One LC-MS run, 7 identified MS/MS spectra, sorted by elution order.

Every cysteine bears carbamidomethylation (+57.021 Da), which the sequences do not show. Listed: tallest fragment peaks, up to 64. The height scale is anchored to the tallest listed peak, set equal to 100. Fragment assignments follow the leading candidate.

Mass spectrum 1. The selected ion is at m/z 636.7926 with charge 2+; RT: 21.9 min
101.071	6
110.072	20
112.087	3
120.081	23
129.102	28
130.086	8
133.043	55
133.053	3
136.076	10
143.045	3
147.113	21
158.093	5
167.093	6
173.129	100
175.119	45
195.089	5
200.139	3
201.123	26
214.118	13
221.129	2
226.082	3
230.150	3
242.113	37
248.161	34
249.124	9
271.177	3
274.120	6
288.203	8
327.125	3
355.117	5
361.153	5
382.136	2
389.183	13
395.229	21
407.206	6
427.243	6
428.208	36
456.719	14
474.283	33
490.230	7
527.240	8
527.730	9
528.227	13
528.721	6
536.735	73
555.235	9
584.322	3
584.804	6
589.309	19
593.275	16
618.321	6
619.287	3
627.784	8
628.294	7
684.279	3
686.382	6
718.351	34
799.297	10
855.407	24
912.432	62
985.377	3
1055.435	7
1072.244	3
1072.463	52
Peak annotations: y1 at 175.119; y2 at 288.203; y3 at 474.283; y4 at 589.309; y5 at 718.351; y6 at 855.407; y6^2 at 428.208; y7 at 912.432; y7^2 at 456.719; y8 at 1072.463; y8^2 at 536.735; y9^2 at 593.275; b2 at 201.123; b3 at 361.153; b5 at 555.235; b6 at 684.279; b7 at 799.297; b8 at 985.377; y1-NH3 at 158.093; y2-NH3 at 271.177; y8-NH3 at 1055.435; y8-H2O^2 at 527.730; y8-NH3^2 at 528.227; a2 at 173.129; a5 at 527.240; parent-H2O^2 at 627.784; internal GH-CO at 167.093; internal GH at 195.089; internal LC at 274.120; internal CGH at 355.117; internal HED at 382.136; immonium H at 110.072; immonium R-NH3 at 112.087; immonium C(cam) at 133.043
Possible peptides:
1. SLCGHEDWIR	firm, 99%
Mass error: -0.8 ppm

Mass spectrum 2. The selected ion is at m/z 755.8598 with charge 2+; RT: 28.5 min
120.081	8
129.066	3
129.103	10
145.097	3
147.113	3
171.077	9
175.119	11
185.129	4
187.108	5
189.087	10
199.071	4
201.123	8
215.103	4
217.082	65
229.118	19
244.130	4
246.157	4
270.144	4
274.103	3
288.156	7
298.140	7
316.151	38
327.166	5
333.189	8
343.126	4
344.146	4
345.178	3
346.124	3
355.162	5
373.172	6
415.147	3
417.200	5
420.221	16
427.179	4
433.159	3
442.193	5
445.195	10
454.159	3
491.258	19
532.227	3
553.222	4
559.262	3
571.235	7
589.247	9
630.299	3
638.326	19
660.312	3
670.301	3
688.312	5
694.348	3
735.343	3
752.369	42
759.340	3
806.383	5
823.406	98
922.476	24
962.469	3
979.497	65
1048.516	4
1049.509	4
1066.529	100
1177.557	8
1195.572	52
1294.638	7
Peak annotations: y1 at 175.119; y2 at 246.157; y3 at 333.189; y4 at 420.221; y5 at 491.258; y6 at 638.326; y7 at 752.369; y8 at 823.406; y9 at 922.476; y10 at 979.497; y11 at 1066.529; y12 at 1195.572; y13 at 1294.638; b2 at 217.082; b3 at 316.151; b4 at 445.195; b5 at 532.227; b6 at 589.247; b7 at 688.312; y7-NH3 at 735.343; y8-NH3 at 806.383; y10-NH3 at 962.469; y11-H2O at 1048.516; y11-NH3 at 1049.509; y12-H2O at 1177.557; b2-H2O at 199.071; b3-H2O at 298.140; b4-H2O at 427.179; b6-H2O at 571.235; b7-H2O at 670.301; a2 at 189.087; a3 at 288.156; a4 at 417.200; internal DV-CO at 187.108; internal VE-CO at 201.123; internal DV at 215.103; internal VE at 229.118; internal SGV at 244.130; internal ESG at 274.103; internal DVE at 344.146; internal VESG at 373.172; immonium F at 120.081
Possible peptides:
1. TDVESGVANFASSAR	firm, 99%
Mass error: -0.6 ppm

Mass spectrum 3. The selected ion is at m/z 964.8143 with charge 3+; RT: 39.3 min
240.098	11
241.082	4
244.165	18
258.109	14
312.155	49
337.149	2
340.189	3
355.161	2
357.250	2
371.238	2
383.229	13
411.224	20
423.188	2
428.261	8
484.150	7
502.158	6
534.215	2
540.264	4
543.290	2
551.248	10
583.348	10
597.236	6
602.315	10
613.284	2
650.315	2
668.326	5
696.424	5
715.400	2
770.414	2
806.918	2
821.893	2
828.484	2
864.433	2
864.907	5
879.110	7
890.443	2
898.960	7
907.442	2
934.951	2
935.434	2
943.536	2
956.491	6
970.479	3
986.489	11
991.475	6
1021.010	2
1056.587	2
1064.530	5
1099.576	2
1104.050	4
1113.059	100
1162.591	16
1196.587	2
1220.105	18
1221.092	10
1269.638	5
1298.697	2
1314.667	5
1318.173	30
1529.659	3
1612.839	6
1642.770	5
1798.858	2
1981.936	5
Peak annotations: y2 at 244.165; y3 at 357.250; y5 at 583.348; y6 at 696.424; y14 at 1612.839; y14^2 at 806.918; y15^2 at 864.433; y17^2 at 956.491; y18^2 at 1021.010; y19^2 at 1064.530; y20^2 at 1113.059; y21^2 at 1162.591; y22^2 at 1220.105; y23^2 at 1269.638; y24^2 at 1318.173; y24^3 at 879.110; b2 at 258.109; b3 at 355.161; b6 at 668.326; y20-H2O^2 at 1104.050; b2-H2O at 240.098; b2-NH3 at 241.082; b3-H2O at 337.149; b5-H2O at 551.248; b6-H2O at 650.315; internal PVD at 312.155; internal ELP at 340.189; internal PVDV at 411.224; internal PSEIAD at 613.284
Possible peptides:
1. EQPVDVPSEIADSSMTRPQELPELPK	firm, 99%
Mass error: -0.4 ppm

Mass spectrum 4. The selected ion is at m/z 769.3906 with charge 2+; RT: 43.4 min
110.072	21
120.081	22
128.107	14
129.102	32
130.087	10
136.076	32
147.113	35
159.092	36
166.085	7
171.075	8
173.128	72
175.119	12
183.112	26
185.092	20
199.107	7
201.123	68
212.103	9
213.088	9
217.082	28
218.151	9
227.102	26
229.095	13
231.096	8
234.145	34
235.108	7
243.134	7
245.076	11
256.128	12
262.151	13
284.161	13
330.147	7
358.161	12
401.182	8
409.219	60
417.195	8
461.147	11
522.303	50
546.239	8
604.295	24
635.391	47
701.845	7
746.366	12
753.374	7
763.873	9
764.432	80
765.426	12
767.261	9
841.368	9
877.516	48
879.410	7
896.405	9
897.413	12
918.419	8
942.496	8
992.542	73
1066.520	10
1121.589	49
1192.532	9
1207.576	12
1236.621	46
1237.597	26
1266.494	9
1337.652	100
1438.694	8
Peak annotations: y1 at 175.119; y2 at 262.151; y3 at 409.219; y4 at 522.303; y5 at 635.391; y6 at 764.432; y7 at 877.516; y8 at 992.542; y9 at 1121.589; y10 at 1236.621; y11 at 1337.652; y12 at 1438.694; b2 at 201.123; b4 at 417.195; b5 at 546.239; b2-H2O at 183.112; b3-H2O at 284.161; a2 at 173.128; internal TD at 217.082; internal FS at 235.108; internal LE at 243.134; internal DE at 245.076; internal EDL at 358.161; immonium F at 120.081
Possible peptides:
1. VTTDEDLEIIFSR	firm, 99%
Mass error: -0.3 ppm

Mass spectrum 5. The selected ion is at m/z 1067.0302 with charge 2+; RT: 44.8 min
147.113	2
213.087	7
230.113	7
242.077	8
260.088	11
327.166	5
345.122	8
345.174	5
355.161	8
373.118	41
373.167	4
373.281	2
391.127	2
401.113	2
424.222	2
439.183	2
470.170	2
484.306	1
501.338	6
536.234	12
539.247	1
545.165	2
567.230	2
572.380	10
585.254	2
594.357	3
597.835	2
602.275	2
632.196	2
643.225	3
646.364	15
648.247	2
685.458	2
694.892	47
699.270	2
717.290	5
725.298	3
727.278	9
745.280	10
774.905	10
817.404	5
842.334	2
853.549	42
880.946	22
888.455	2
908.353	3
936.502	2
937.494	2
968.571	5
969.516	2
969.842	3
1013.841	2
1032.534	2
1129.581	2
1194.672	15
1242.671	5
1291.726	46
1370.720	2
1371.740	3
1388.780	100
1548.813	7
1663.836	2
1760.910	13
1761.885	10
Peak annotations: y1 at 147.113; y3 at 373.281; y4 at 501.338; y5 at 572.380; y6 at 685.458; y8 at 853.549; y9 at 968.571; y11 at 1194.672; y11^2 at 597.835; y12 at 1291.726; y12^2 at 646.364; y13 at 1388.780; y13^2 at 694.892; y14 at 1548.813; y14^2 at 774.905; y15 at 1663.836; y16 at 1760.910; y16^2 at 880.946; y17^2 at 937.494; b3 at 260.088; b4 at 373.167; b6 at 585.254; b7 at 745.280; b8 at 842.334; y4-NH3 at 484.306; y13-NH3 at 1371.740; b3-H2O at 242.077; b4-H2O at 355.161; b7-H2O at 727.278; a4 at 345.174; a7 at 717.290; internal PD at 213.087; internal PDC at 373.118; internal PPED at 439.183; internal PDCP at 470.170; internal PPPED at 536.234; internal PAIAQL at 594.357
Possible peptides:
1. N(+0.98)GSLPDCPPPEDPAIAQLLK	firm, 99%
Mass error: -0.1 ppm

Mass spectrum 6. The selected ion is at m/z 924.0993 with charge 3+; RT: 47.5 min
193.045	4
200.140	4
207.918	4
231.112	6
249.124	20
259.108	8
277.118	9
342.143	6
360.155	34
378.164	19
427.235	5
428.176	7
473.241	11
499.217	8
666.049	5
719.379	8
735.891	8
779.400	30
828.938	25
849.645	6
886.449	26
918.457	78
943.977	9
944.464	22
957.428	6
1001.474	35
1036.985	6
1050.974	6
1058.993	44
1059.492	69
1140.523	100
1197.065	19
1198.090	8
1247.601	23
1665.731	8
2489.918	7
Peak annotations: y12^2 at 735.891; y13^2 at 779.400; y14^2 at 828.938; y15^2 at 886.449; y16^2 at 943.977; y17^2 at 1001.474; y18^2 at 1058.993; y19^2 at 1140.523; y20^2 at 1197.065; y21^2 at 1247.601; b2 at 277.118; b3 at 378.164; b2-H2O at 259.108; b3-H2O at 360.155; b4-H2O at 473.241; a2 at 249.124; y18^2+i at 1059.492
Possible peptides:
1. EFTIYDDDDVSPFLEGLEERPQR	good, 90%
Mass error: -0.3 ppm

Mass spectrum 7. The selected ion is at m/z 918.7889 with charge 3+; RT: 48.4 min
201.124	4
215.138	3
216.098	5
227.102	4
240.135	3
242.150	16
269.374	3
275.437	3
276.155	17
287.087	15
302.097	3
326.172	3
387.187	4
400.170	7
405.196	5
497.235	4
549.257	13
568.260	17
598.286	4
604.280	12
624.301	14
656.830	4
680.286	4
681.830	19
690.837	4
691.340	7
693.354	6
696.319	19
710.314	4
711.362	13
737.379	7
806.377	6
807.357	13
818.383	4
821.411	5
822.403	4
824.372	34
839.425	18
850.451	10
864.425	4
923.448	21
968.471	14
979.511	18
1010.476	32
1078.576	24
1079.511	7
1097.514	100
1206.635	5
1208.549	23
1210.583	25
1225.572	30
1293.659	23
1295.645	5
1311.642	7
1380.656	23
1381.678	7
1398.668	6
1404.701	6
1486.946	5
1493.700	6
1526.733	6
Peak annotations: y2 at 276.155; y3 at 405.196; y4 at 568.260; y5 at 696.319; y6 at 824.372; y7 at 923.448; y8 at 1010.476; y9 at 1097.514; y9^2 at 549.257; y10 at 1225.572; y13 at 1526.733; y3-H2O at 387.187; y6-H2O at 806.377; y6-NH3 at 807.357; y9-H2O at 1079.511; y10-NH3 at 1208.549; y10-H2O^2 at 604.280; b2-NH3 at 240.135; b4-NH3 at 497.235; b5-NH3 at 598.286; b6-NH3 at 711.362; b7-NH3 at 839.425; b8-NH3 at 968.471; b10-NH3 at 1210.583; b11-NH3 at 1311.642; b12-NH3 at 1398.668; internal SL at 201.124; internal TL at 215.138; internal QS at 216.098; internal LQ at 242.150
Possible peptides:
1. QKQETLQEEITSLQSSVQQYEEK as its M+1 isotope	good, 90%

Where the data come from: Taxon: Homo sapiens. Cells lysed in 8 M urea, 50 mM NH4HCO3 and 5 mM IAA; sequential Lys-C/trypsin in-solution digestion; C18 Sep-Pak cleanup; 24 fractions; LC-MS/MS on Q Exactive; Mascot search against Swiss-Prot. Experimental condition: run type: fraction series; strain: Hep3B; material: cells; health: hepatocellular carcinoma; method: Q Exactive, data-dependent LC-MS/MS; fraction: fraction 2. Fragmentation type: HCD.